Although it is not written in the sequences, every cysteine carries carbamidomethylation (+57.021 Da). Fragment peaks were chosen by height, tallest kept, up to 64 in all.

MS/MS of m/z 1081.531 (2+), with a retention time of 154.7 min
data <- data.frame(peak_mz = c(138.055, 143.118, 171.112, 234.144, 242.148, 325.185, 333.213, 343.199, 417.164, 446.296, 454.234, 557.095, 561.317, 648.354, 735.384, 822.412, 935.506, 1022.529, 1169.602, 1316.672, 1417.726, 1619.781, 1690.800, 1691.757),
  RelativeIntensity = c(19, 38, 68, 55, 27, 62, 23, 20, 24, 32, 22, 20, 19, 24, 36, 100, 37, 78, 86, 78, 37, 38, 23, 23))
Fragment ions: 234.144 y2 +SK; 333.213 y3 +V; 446.296 y4 +L; 561.317 y5 +D; 648.354 y6 +S; 735.384 y7 +S; 822.412 y8 +S; 935.506 y9 +I; 1022.529 y10 +S; 1169.602 y11 +F; 1316.672 y12 +F; 1417.726 y13 +T; 1619.781 y15 +DS; 1690.800 y16 +A; 171.112 b2 +AV; 242.148 b3 +A; 343.199 b4 +T; 325.185 b4-H2O; 454.234 b5-H2O; 143.118 a2; 417.164 internal TEAD
Suggested sequence: AVATEADSTFFSISSSDLVSK - 99%
Monoisotopic mass: 2161.0427 Da
Backbone bonds with an ion: 17 of 20
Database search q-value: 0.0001

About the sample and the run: Enzyme: trypsin. The data come from Q Exactive.